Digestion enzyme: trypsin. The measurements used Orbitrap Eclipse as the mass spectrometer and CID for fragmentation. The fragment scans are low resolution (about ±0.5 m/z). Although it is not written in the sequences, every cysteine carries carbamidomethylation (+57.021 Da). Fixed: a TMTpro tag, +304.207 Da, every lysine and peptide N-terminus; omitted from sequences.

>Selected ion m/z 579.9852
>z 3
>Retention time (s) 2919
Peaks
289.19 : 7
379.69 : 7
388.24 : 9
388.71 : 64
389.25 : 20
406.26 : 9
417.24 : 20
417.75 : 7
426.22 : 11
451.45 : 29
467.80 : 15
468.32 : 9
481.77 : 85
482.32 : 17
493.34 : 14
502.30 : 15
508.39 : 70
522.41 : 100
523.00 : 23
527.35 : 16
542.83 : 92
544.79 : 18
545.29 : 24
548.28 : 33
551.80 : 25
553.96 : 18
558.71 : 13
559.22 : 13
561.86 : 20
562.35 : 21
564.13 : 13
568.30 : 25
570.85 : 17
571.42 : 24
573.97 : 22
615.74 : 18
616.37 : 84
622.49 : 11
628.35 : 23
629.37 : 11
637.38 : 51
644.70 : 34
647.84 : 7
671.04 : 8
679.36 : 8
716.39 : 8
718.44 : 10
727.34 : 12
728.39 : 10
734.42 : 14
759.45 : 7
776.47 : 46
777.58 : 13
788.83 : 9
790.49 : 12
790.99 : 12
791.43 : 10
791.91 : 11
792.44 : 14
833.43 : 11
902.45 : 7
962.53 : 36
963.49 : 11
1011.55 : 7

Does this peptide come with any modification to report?
Negative.

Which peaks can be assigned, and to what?
- y1 +K, 451.45
- y2 +G, 508.39
- y3 +N, 622.49
- y4 +G, 679.36
- y5 +P, 776.47
- y5++, 388.71
- b1 +Y, 468.32
- b3 +LH, 718.44
- b4 +D, 833.43
- b4++, 417.24
- b5 +E, 962.53
- b5++, 481.77
- b7++ +PG, 559.22
- b9++ +NG, 644.70
- y5-NH3, 759.45
- y5-H2O++, 379.69
- y5 M+1, 777.58
- b5 M+1, 963.49

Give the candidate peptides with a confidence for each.
#1 YLHDEPGNGK - 0.99

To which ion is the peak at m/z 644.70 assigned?
The peak at m/z 644.70 is assigned to b9++, which represents the first 9 residues (YLHDEPGNG), charge 2+.

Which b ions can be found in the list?
b1, b3, b4, b5, b7 and b9.

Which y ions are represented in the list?
y1, y2, y3, y4 and y5.